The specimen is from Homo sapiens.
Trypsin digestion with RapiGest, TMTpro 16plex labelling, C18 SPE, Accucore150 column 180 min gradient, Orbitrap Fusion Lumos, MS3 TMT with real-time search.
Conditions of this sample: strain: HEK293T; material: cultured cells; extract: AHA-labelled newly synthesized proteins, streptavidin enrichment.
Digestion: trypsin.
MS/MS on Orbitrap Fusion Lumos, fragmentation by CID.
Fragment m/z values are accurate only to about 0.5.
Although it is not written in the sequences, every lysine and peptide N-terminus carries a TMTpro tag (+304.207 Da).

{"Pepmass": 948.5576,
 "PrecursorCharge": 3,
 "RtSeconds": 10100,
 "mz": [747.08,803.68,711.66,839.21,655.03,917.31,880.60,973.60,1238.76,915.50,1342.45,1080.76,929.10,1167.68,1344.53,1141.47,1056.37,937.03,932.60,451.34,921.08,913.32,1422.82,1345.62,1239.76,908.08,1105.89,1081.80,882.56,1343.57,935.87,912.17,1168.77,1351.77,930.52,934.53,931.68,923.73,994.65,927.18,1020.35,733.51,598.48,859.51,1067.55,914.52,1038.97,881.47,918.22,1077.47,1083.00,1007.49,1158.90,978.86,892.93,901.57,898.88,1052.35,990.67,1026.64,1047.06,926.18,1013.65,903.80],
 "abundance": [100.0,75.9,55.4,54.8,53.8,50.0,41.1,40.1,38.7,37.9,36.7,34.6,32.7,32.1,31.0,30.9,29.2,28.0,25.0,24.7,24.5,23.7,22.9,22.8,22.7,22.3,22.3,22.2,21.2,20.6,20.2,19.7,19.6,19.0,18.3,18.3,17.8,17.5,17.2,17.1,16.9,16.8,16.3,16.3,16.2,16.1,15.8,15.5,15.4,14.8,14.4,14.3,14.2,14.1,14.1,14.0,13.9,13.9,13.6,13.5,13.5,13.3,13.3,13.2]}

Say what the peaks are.
y6+ = 733.51; y7+ +F = 880.60; y9+ +SL = 1080.76; y10+ +S = 1167.68; y11+ +A = 1238.76; y12+ +I = 1351.77; y13+ +A = 1422.82; b4+ = 1067.55; b5++ +Q = 598.48; b6++ +L = 655.03; b7++ +L = 711.66; b8++ +A = 747.08; b9++ +I = 803.68; b10++ +A = 839.21; b11++ +S = 882.56; b12++ +S = 926.18; b14++ +LF = 1056.37; b15++ +V = 1105.89; b16++ +A = 1141.47; b12-H2O++ = 917.31; b13-H2O++ = 973.60; y7+ isotope = 881.47; y9+ isotope = 1081.80; y10+ isotope = 1168.77; y11+ isotope = 1239.76

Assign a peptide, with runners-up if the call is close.
SEKNQLLAIASSLFVAFQLR, probability 99%

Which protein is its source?
Propionyl-CoA carboxylase alpha chain, mitochondrial (PCCA, P05165), residues 520 to 539.

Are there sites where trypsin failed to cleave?
No cut occurred after K3, so the count is 1.

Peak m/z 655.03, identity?
Identity of m/z 655.03: b6++ - the first 6 residues (SEKNQL), charge 2+.

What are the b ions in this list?
b4, b5, b6, b7, b8, b9, b10, b11, b12, b14, b15 and b16.